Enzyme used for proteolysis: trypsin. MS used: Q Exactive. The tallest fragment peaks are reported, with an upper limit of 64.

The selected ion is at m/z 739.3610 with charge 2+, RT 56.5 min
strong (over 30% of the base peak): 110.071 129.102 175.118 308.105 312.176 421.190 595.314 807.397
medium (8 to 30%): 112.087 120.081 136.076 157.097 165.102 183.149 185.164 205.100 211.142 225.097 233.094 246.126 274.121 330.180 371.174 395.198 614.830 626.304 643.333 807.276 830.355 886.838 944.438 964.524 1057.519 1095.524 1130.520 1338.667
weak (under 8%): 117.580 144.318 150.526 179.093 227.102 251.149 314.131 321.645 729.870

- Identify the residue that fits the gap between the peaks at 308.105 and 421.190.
  It works out to 113.085, which fits leucine or isoleucine (L/I) (residue mass 113.084).

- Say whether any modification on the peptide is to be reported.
  Reportable modification: yes; carbamidomethylation on C2.

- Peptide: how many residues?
  Number of residues: 12.

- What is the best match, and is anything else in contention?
  FC[+57.0215]ILHPDTVYGR, 0.99

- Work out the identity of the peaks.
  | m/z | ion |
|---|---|
| 807.397 | y7 |
| 110.071 | imm H |
| 308.105 | b2 |
| 175.118 | y1 |
| 421.190 | b3 |
| 595.314 | y5 |
| 944.438 | y8 |
| 120.081 | imm F |
| 1057.519 | y9 |
| 136.076 | imm Y |
| 274.121 | int. C[+57.0215]I |
| 246.126 | int. C[+57.0215]I-CO |
| 395.198 | y3 |
| 112.087 | imm R-NH3 |
| 314.131 | int. PDT |
| 251.149 | int. LH |